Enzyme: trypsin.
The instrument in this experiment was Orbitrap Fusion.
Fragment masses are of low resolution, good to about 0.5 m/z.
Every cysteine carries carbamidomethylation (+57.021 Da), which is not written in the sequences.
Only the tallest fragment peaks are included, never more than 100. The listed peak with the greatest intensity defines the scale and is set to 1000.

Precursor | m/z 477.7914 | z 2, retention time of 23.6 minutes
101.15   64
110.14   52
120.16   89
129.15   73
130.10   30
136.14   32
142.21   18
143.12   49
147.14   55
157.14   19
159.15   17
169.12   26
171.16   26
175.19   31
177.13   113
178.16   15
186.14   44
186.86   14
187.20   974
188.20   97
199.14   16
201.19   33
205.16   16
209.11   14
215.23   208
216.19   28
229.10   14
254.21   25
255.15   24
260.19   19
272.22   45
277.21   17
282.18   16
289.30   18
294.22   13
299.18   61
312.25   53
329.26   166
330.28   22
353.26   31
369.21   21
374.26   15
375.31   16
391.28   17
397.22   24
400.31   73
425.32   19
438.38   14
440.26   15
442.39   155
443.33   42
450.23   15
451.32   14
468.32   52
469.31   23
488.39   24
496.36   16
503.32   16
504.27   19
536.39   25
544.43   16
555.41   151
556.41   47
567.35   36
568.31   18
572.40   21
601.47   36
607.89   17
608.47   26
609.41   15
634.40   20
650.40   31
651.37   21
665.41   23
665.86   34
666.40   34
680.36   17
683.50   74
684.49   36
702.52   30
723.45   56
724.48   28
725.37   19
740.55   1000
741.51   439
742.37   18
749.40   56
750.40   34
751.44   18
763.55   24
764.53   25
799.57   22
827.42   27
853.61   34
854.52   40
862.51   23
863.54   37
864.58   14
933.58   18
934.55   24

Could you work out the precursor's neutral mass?
M = (m/z − 1.00728) × 2 = 953.568 Da.

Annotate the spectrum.
175.19	y1 +R
329.26	y3 +GP
442.39	y4 +L
555.41	y5 +L
740.55	y7 +GQ
853.61	y8 +L
215.23	b2 +TL
400.31	b4 +GQ
312.25	y3-NH3
723.45	y7-NH3
608.47	b6-H2O
763.55	b8-NH3
187.20	a2
443.33	y4 isotope
556.41	y5 isotope
724.48	y7-NH3 isotope
741.51	y7 isotope

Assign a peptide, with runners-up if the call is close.
TLGQLLGPR
How sure: 99%

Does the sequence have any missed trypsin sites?
No site was missed.

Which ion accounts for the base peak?
The signal at m/z 740.55 corresponds to y7, namely the last 7 residues (GQLLGPR), charge 1+.

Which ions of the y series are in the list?
y1, y3, y4, y5, y7 and y8.